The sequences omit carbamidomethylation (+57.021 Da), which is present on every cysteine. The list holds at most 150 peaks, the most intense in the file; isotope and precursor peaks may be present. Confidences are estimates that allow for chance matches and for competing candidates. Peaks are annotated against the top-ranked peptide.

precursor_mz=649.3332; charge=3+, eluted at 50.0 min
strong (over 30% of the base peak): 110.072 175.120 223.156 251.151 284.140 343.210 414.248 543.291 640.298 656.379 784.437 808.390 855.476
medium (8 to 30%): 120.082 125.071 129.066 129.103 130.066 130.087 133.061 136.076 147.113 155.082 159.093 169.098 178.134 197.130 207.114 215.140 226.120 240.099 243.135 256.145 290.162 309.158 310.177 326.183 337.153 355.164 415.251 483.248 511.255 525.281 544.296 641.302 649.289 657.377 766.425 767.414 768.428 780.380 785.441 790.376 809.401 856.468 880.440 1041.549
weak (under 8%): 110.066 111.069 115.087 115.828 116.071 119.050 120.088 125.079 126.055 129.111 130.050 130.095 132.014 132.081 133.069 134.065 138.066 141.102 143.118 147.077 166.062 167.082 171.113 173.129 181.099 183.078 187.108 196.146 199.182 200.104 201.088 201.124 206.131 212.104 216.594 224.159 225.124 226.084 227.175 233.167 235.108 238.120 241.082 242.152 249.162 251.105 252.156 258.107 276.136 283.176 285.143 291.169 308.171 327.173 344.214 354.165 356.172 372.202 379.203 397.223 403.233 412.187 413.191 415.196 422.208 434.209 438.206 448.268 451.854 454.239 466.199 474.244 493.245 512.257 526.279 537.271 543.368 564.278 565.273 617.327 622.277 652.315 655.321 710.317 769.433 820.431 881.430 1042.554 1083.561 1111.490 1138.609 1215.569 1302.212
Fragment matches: 175.120 y1, 343.210 y3, 414.248 y4, 543.291 y5, 656.379 y6, 784.437 y7, 855.476 y8, 1041.549 y9, 1138.609 y10, 155.082 b2, 226.120 b3, 355.164 b4, 412.187 b5, 511.255 b6, 640.298 b7, 808.390 b9, 326.183 y3-NH3, 397.223 y4-NH3, 525.281 y5-H2O, 766.425 y7-H2O, 767.414 y7-NH3, 337.153 b4-H2O, 493.245 b6-H2O, 790.376 b9-H2O, 129.066 internal GA, 141.102 internal PA-CO, 169.098 internal PA, 183.078 internal AE-H2O, 200.104 internal AQ, 201.088 internal AE, 215.140 internal LE-CO, 225.124 internal LE-H2O, 242.152 internal QL, 243.135 internal LE, 256.145 internal PW-CO, 284.140 internal PW, 159.093 imm W, 285.143 internal PW iso1, 344.214 y3 iso1, 415.251 y4 iso1, 512.257 b6 iso1, 544.296 y5 iso1, 641.302 b7 iso1, 657.377 y6 iso1, 785.441 y7 iso1, 809.401 b9 iso1, 1042.554 y9 iso1
Hits:
- PGAEGVEPAPWAQLEAPAR - confident, 99%
Modified residues: none; Formula: C87H132N24O27; Calculated mass: 1944.9694 Da; Precursor error: +4.3 ppm; Cleavages seen: 15 of 18; Residues whose order the peaks leave open: P1-G2, P8-A9, P17-A18

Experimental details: Derived from Homo sapiens. Peptide fragmentation: HCD.